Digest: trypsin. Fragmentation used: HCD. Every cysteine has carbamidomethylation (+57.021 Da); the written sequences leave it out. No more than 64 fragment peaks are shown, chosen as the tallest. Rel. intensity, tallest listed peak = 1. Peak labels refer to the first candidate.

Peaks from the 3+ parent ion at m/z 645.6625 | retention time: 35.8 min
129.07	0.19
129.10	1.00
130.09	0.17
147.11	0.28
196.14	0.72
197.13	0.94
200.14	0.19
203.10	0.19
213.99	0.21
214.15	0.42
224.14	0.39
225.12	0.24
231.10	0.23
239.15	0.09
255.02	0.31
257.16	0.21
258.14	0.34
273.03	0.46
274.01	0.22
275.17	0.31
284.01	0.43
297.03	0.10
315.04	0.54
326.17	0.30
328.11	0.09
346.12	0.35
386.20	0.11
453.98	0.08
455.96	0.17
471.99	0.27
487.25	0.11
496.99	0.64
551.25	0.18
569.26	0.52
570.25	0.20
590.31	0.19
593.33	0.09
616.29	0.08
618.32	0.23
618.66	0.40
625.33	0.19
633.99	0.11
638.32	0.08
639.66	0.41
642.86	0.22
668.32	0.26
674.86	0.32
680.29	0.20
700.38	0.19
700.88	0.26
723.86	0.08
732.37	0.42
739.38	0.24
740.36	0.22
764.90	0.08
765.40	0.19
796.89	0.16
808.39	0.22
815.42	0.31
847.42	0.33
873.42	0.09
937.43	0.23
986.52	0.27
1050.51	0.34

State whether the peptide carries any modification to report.
Yes, the following: oxidation on M13.

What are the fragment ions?
147.11,y1 +K
275.17,y2 +Q
551.25,y4 +M[Oxidation]E
680.29,y5 +E
808.39,y6 +K
937.43,y7 +E
1050.51,y8 +L
625.33,y10^2 +AK
674.86,y11^2 +V
732.37,y12^2 +D
796.89,y13^2 +E
847.42,y14^2 +T
129.10,y1-18
130.09,y1-17
257.16,y2-18
258.14,y2-17
386.20,y3-18
487.25,y4-64
616.29,y5-64
873.42,y7-64
986.52,y8-64
593.33,y10-64^2
642.86,y11-64^2
700.38,y12-64^2
723.86,y12-17^2
764.90,y13-64^2
815.42,y14-64^2
224.14,b2-18
225.12,b2-17
326.17,b3-17
569.26,b5-18
570.25,b5-17
668.32,b6-18
214.15,a2
639.66,precursor-18^3
328.11,internal TED-18
346.12,internal TED
700.88,y12-64^2+i

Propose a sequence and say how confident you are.
QLTEDVAKLEKEM[Oxidation]EQK (99%)

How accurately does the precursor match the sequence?
Theoretical m/z 645.6628; mass error -0.5 ppm.

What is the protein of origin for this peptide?
Deubiquitinase OTUD6B (OTUD6B, Q8N6M0), residues 47 to 62.

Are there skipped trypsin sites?
2 left uncut: after K8 and K11.